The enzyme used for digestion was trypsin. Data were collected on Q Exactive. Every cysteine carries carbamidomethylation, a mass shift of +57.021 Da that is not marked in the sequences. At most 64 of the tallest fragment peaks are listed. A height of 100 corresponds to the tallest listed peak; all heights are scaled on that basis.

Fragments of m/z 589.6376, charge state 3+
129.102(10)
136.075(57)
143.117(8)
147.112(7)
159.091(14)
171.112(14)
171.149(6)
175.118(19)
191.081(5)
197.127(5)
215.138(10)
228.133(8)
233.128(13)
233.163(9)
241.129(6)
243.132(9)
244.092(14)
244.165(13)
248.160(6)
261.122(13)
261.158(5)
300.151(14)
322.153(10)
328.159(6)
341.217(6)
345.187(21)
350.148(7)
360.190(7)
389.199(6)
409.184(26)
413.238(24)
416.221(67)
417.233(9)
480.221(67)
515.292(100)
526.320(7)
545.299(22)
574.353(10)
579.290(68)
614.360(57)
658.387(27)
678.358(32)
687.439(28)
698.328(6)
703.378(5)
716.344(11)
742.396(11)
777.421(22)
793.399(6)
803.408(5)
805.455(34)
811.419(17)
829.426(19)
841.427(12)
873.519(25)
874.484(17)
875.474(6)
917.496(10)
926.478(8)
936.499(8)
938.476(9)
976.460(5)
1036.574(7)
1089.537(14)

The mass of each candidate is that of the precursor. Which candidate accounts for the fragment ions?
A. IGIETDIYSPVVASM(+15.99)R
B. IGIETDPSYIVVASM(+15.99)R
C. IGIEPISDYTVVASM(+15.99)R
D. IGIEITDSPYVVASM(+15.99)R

D, peptide IGIEITDSPYVVASM(+15.99)R.

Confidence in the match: near certain
Annotation: 136.075 (immonium Y) | 143.117 (a2) | 171.112 (b2) | 175.118 (y1) | 300.151 (GIE internal) | 322.153 (y2) | 345.187 (y3-CH4SO) | 360.190 (PYV internal) | 409.184 (y3) | 413.238 (b4) | 416.221 (y4-CH4SO) | 480.221 (y4) | 515.292 (y5-CH4SO) | 526.320 (b5) | 579.290 (y5) | 614.360 (y6-CH4SO) | 678.358 (y6) | 742.396 (b7) | 777.421 (y7-CH4SO) | 811.419 (b8-H2O) | 829.426 (b8) | 841.427 (y7) | 926.478 (b9) | 938.476 (y8) | 1089.537 (b10)